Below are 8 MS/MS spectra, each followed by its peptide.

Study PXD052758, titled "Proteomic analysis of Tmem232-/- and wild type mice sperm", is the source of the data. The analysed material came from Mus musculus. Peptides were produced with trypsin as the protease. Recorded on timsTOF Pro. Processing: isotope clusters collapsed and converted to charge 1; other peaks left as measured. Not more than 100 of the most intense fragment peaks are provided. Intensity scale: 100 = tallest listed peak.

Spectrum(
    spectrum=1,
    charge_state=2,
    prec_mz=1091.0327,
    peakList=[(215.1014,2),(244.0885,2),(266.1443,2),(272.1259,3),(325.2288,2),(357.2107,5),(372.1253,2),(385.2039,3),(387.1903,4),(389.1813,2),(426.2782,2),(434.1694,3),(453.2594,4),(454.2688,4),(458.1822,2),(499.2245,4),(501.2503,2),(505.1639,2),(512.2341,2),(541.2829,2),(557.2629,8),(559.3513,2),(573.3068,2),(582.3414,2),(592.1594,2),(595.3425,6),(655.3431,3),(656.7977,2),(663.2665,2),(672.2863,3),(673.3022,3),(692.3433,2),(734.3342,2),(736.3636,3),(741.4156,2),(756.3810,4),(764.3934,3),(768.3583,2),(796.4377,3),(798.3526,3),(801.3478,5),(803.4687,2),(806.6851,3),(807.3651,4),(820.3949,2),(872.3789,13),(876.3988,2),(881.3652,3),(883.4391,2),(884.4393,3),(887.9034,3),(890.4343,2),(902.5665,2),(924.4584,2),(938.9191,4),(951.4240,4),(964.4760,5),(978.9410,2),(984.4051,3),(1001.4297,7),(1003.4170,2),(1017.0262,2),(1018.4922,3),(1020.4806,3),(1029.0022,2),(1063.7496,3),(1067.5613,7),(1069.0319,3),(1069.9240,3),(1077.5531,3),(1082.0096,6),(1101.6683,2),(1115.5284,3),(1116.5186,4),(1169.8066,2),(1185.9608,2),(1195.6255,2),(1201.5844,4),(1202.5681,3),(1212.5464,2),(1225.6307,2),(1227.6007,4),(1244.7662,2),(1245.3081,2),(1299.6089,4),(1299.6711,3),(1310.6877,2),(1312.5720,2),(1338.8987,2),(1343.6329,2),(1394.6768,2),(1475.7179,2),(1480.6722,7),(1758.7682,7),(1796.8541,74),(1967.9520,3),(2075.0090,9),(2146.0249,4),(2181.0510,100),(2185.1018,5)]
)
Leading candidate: DVGLPLC[+57.0215]QALLEAENGNPDR
Confidence: 0.99
Runners-up: none in contention
Monoisotopic mass: 2180.0532 Da
Peak labels: 501.2503: y4, 801.3478: y7, 872.3789: y8, 1001.4297: y9, 1227.6007: y11, 1796.8541: y16, 215.1014: b2, 272.1259: b3, 385.2039: b4, 595.3425: b6, 883.4391: b8, 1067.5613: b10, 984.4051: y9-NH3, 890.4343: y16-NH3++, 357.2107: a4, 1082.0096: p-H2O++, 2181.0510: p

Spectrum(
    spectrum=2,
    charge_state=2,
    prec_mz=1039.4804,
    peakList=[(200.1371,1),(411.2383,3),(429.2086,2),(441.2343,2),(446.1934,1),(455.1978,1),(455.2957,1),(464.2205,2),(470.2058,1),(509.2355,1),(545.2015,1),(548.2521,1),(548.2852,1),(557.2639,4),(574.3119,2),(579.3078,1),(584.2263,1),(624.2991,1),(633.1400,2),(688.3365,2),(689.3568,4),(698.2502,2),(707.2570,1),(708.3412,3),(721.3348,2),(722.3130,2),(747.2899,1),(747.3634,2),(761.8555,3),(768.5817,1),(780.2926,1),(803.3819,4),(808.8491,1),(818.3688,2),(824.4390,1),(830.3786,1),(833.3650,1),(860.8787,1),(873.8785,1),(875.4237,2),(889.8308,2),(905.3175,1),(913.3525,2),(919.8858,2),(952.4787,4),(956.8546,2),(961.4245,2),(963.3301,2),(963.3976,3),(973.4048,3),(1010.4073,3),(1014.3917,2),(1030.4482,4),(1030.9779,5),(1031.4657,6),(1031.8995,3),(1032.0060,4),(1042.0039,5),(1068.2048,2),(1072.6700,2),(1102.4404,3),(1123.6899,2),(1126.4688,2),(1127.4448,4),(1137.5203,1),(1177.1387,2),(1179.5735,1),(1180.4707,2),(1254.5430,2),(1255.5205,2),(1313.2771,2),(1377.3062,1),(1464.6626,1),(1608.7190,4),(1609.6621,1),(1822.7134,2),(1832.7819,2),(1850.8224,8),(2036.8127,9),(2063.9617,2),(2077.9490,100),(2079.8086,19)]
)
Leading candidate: NINQSGPLQYC[+57.0215]DNYHVR
Confidence: 0.99
Runners-up: none in contention
Monoisotopic mass: 2076.9436 Da
Peak labels: 411.2383: y3, 574.3119: y4, 803.3819: y6, 963.3976: y7, 1126.4688: y8, 1254.5430: y9, 1464.6626: y11, 1608.7190: y13, 1850.8224: y15, 557.2639: b5, 824.4390: b8, 952.4787: b9, 1832.7819: y15-H2O, 200.1371: a2, 1030.9779: p-NH3++, 2077.9490: p

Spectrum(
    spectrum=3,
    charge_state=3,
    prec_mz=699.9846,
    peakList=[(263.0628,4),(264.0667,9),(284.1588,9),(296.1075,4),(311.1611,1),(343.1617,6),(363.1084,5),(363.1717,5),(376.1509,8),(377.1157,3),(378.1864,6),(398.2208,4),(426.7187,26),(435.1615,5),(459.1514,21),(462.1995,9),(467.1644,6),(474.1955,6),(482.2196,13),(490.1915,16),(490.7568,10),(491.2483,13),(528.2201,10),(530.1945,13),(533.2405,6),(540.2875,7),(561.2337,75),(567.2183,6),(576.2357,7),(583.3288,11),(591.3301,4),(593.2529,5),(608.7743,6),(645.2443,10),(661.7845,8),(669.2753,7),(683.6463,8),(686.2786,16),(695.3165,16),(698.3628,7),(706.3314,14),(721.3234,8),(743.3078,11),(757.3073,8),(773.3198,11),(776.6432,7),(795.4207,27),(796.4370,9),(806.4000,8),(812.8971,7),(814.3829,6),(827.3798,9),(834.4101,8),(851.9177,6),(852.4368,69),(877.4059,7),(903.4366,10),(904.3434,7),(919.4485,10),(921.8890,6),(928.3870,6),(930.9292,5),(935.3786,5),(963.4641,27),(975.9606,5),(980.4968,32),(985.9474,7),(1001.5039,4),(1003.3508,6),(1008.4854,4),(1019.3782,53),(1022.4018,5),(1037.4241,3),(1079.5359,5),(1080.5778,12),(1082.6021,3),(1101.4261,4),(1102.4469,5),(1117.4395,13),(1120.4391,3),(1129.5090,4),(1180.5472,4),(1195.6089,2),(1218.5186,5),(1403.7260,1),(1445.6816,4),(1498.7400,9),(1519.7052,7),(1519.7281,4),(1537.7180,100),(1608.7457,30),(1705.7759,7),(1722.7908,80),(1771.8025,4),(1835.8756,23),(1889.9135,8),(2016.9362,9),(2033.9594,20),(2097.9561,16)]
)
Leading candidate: M[+15.9949]DINAPDMDVQGPDWHLK
Confidence: 0.99
Runners-up: none in contention
Monoisotopic mass: 2096.9296 Da
Peak labels: 583.3288: y4, 698.3628: y5, 795.4207: y6, 852.4368: y7, 426.7187: y7++, 980.4968: y8, 490.7568: y8++, 540.2875: y9++, 1537.7180: y13, 1608.7457: y14, 1722.7908: y15, 1835.8756: y16, 975.9606: y17++, 376.1509: b3, 490.1915: b4, 561.2337: b5, 773.3198: b7, 904.3434: b8, 1019.3782: b9, 834.4101: y7-H2O, 963.4641: y8-NH3, 1519.7052: y13-H2O, 1705.7759: y15-NH3, 1101.4261: b10-NH3, 462.1995: a4, 533.2405: a5, 343.1617: int. DIN, 459.1514: int. PDMD, 686.2786: int. PDMDVQ

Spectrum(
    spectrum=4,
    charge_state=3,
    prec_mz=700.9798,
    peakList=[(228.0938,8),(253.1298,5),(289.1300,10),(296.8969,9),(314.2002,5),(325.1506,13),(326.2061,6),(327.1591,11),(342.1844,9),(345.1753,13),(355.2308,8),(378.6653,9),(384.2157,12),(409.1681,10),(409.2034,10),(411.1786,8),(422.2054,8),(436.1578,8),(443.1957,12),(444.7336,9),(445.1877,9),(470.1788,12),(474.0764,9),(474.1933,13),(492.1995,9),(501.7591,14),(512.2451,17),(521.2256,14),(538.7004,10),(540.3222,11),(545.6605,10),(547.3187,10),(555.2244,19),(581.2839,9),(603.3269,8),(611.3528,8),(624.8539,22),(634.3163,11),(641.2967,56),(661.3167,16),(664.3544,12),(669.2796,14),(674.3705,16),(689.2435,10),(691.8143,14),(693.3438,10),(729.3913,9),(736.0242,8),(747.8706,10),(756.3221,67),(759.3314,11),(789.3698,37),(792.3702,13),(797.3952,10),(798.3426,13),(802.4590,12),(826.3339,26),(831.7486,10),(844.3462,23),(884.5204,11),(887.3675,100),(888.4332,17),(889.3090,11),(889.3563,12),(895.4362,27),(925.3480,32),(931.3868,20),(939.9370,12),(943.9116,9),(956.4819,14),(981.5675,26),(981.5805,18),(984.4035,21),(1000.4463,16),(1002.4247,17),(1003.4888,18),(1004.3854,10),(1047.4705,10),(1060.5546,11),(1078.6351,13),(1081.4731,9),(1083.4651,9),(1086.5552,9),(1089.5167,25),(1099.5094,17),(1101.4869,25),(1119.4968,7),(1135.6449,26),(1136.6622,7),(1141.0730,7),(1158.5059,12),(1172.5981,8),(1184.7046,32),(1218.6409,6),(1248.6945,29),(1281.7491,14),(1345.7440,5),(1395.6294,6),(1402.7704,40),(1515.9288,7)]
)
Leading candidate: EADLDHYSAVIMDEAHER
Confidence: 0.90
Runners-up: none in contention
Monoisotopic mass: 2099.9218 Da
Peak labels: 641.2967: y5, 756.3221: y6, 378.6653: y6++, 887.3675: y7, 1000.4463: y8, 1099.5094: y9, 844.3462: b7, 931.3868: b8, 1002.4247: b9, 1101.4869: b10, 826.3339: b7-H2O, 984.4035: b9-H2O, 1083.4651: b10-H2O

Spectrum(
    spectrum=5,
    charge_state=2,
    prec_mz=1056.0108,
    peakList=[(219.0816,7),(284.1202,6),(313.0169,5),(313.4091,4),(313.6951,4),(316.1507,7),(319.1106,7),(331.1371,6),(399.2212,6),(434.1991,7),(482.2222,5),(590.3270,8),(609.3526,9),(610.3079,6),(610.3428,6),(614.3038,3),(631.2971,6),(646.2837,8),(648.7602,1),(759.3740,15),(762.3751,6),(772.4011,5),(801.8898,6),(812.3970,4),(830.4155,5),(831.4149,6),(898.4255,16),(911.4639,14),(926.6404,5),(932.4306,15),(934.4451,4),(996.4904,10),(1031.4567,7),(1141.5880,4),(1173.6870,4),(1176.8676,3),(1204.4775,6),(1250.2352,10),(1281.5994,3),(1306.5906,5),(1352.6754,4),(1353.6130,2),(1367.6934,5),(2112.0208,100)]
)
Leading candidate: DSLMQALASYVC[+57.0215]YPHSLR
Confidence: 0.90
Runners-up: none in contention
Monoisotopic mass: 2109.9976 Da
Peak labels: 609.3526: y5, 772.4011: y6, 932.4306: y7, 1281.5994: y10, 898.4255: y15++, 316.1507: b3, 646.2837: b6, 759.3740: b7, 830.4155: b8, 812.3970: b8-H2O

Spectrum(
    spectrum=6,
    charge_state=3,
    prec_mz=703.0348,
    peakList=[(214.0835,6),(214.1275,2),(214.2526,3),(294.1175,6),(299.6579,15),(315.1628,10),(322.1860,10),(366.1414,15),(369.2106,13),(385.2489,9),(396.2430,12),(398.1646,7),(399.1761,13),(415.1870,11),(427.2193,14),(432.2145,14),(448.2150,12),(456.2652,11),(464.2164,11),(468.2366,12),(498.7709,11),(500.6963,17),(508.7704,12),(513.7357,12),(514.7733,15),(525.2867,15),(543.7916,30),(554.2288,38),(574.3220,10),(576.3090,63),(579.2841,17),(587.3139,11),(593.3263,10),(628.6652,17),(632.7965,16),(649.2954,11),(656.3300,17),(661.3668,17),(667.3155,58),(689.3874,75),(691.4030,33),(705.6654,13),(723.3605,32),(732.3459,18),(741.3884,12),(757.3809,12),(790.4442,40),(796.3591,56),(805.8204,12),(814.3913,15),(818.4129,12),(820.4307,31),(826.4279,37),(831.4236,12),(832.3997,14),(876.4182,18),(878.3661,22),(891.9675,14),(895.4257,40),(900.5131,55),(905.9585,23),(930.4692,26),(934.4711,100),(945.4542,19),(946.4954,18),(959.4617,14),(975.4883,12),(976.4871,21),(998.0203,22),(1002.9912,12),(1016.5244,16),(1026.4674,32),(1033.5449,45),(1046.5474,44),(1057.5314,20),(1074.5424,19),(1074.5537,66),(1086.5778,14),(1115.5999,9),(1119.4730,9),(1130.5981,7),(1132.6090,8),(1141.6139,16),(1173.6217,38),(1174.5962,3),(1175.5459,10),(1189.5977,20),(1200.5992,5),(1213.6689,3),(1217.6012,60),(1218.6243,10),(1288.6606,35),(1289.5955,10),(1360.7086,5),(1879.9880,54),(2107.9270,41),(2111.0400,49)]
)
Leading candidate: LNAYEREVVVNMLNSLSR
Confidence: 0.99
Runners-up: none in contention
Monoisotopic mass: 2106.0892 Da
Peak labels: 576.3090: y5, 689.3874: y6, 820.4307: y7, 934.4711: y8, 1033.5449: y9, 1132.6090: y10, 1360.7086: y12, 1879.9880: y16, 876.4182: b7, 975.4883: b8, 1074.5537: b9, 1173.6217: b10, 587.3139: b10++, 1016.5244: y9-NH3, 1213.6689: y11-H2O, 1057.5314: b9-NH3, 757.3809: b13-H2O++, 315.1628: int. LNS

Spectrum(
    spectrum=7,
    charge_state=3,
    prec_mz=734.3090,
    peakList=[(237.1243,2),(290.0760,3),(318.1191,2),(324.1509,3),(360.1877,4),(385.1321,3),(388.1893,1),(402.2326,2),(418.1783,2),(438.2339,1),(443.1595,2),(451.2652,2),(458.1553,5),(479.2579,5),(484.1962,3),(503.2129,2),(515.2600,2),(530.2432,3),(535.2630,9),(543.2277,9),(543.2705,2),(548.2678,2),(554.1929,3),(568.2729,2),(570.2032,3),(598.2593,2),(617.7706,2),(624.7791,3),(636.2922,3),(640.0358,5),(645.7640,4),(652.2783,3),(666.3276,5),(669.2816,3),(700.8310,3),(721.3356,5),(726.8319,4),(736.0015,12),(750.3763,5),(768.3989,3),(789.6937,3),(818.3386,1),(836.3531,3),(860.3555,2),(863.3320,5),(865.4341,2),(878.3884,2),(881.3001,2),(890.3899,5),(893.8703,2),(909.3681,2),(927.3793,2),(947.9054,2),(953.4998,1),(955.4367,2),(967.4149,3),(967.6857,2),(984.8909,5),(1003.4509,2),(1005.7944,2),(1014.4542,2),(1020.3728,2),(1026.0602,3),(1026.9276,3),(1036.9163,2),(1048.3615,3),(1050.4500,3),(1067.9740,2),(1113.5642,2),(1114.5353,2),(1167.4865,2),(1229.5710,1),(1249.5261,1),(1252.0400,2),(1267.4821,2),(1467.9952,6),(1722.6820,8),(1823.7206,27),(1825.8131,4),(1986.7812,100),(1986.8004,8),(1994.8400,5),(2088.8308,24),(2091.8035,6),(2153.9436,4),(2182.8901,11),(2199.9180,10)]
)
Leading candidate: LTYTSTDEHDAMDGELSC[+57.0215]R
Confidence: 0.99
Runners-up: none in contention
Monoisotopic mass: 2199.9049 Da
Peak labels: 535.2630: y4, 721.3356: y6, 836.3531: y7, 967.4149: y8, 484.1962: y8++, 645.7640: y11++, 818.3386: y14++, 1722.6820: y15, 1823.7206: y16, 1986.7812: y17, 479.2579: b4, 617.7706: b11++, 890.3899: b16++, 318.1191: y2-NH3, 324.1509: y5-NH3++, 984.8909: y17-H2O++, 360.1877: b3-H2O, 548.2678: b5-H2O

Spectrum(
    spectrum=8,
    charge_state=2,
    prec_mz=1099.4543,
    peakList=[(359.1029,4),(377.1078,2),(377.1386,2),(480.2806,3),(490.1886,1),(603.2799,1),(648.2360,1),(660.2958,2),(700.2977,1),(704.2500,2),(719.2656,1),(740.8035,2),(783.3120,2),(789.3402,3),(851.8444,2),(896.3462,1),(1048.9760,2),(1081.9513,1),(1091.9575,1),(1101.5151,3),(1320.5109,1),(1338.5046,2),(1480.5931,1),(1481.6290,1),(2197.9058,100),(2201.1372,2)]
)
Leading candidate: DC[+57.0215]TLIDAAQC[+57.0215]GTGPC[+57.0215]C[+57.0215]DKR
Confidence: 0.90
Runners-up: none in contention
Monoisotopic mass: 2196.9020 Da
Peak labels: 1338.5046: y11, 1480.5931: y13, 740.8035: y13++, 377.1078: b3, 490.1886: b4, 603.2799: b5, 789.3402: b7, 1320.5109: y11-H2O, 359.1029: b3-H2O, 700.2977: b6-H2O